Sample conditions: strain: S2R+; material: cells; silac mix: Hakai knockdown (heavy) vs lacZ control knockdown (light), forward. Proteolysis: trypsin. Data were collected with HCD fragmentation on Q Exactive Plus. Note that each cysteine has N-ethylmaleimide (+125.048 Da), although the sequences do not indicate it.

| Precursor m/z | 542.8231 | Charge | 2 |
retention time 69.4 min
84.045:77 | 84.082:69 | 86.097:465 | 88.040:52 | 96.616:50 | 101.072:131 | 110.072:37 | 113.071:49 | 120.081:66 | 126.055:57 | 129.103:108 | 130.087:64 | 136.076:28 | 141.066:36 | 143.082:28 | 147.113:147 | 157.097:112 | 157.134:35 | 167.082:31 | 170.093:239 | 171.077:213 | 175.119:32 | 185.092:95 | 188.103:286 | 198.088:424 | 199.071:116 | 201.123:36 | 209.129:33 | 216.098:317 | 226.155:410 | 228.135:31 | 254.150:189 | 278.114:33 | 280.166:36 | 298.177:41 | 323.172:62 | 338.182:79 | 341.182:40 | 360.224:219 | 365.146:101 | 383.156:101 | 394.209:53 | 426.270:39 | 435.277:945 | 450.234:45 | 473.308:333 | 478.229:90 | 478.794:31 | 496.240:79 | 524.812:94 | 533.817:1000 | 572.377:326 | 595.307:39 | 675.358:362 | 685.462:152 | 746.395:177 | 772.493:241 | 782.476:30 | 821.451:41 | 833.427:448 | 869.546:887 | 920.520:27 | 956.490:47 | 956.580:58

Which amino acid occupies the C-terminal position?
Lysine [K].

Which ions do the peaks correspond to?
immonium Q-NH3 = 84.045 | immonium K-NH3 = 84.082 | immonium L/I = 86.097 | a1 = 101.072 | y1-H2O = 129.103 | y1-NH3 = 130.087 | y1 = 147.113 | internal GV = 157.097 | internal SP-H2O = 167.082 | internal SP = 185.092 | a2 = 188.103 | b2-H2O = 198.088 | b2-NH3 = 199.071 | internal SL = 201.123 | b2 = 216.098 | internal LGG = 228.135 | internal PSL-H2O = 280.166 | internal PSL = 298.177 | y4 = 360.224 | b4-NH3 = 383.156 | y9-H2O 2+ = 426.270 | y9 2+ = 435.277 | y5 = 473.308 | y10 2+ = 478.794 | b5-NH3 = 496.240 | precursor-H2O 2+ = 533.817 | y6 = 572.377 | b6-NH3 = 595.307 | y7 = 685.462 | y8 = 772.493 | b9-H2O = 821.451 | y9 = 869.546 | b10-H2O = 920.520 | y10 = 956.580

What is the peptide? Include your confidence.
{"QSPSLVLGGVK": 0.99}

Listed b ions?
b2.

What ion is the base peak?
At m/z 533.817 the ion is precursor-H2O 2+, which denotes the whole peptide after loss of water.

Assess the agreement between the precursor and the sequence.
That is an error of +2.6 ppm, since the calculated m/z is 542.8217.